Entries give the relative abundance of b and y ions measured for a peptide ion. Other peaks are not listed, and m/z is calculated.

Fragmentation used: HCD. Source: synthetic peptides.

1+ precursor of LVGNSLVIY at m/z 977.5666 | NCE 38
mz 182.081, i 10.9, ann y1
mz 213.160, i 100.0, ann b2
mz 270.181, i 19.3, ann b3
mz 295.165, i 6.9, ann y2
mz 384.224, i 11.5, ann b4
mz 471.256, i 59.8, ann b5
mz 584.340, i 15.1, ann b6
mz 683.409, i 4.3, ann b7

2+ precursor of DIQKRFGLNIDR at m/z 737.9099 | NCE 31
mz 175.119, i 76.2, ann y1
mz 229.118, i 3.7, ann b2
mz 290.146, i 4.9, ann y2
mz 357.177, i 2.6, ann b3
mz 517.273, i 2.6, ann y4
mz 536.799, i 2.5, ann b9(2+)
mz 593.341, i 3.0, ann b10(2+)
mz 623.854, i 2.7, ann y10(2+)
mz 641.373, i 4.2, ann b5
mz 650.854, i 7.0, ann b11(2+)
mz 680.396, i 100.0, ann y11(2+)
mz 687.378, i 7.9, ann y6
mz 834.447, i 15.4, ann y7
mz 1072.590, i 4.3, ann b9
mz 1185.674, i 5.8, ann b10
mz 1300.701, i 48.1, ann b11

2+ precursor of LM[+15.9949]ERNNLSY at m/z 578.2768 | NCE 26
mz 182.081, i 52.4, ann y1
mz 261.127, i 8.9, ann b2
mz 269.113, i 100.0, ann y2
mz 330.660, i 0.5, ann b5(2+)
mz 382.197, i 2.7, ann y3
mz 387.682, i 66.4, ann b6(2+)
mz 390.169, i 1.5, ann b3
mz 444.224, i 47.9, ann b7(2+)
mz 487.740, i 56.0, ann b8(2+)
mz 496.240, i 0.7, ann y4
mz 521.735, i 1.0, ann y8(2+)
mz 546.270, i 17.7, ann b4
mz 610.283, i 0.5, ann y5
mz 660.313, i 3.6, ann b5
mz 766.384, i 3.2, ann y6
mz 774.356, i 47.1, ann b6
mz 887.440, i 71.5, ann b7
mz 895.427, i 17.9, ann y7
mz 974.472, i 27.3, ann b8
mz 1042.462, i 5.2, ann y8

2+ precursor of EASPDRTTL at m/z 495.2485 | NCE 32
mz 132.102, i 15.7, ann y1
mz 201.087, i 16.0, ann b2
mz 233.150, i 6.6, ann y2
mz 288.119, i 2.2, ann b3
mz 351.693, i 70.5, ann y6(2+)
mz 395.209, i 8.6, ann y7(2+)
mz 490.298, i 13.8, ann y4
mz 605.325, i 27.8, ann y5
mz 656.300, i 0.8, ann b6
mz 702.378, i 100.0, ann y6
mz 757.348, i 1.0, ann b7
mz 789.410, i 47.3, ann y7
mz 858.395, i 1.7, ann b8
mz 860.447, i 6.0, ann y8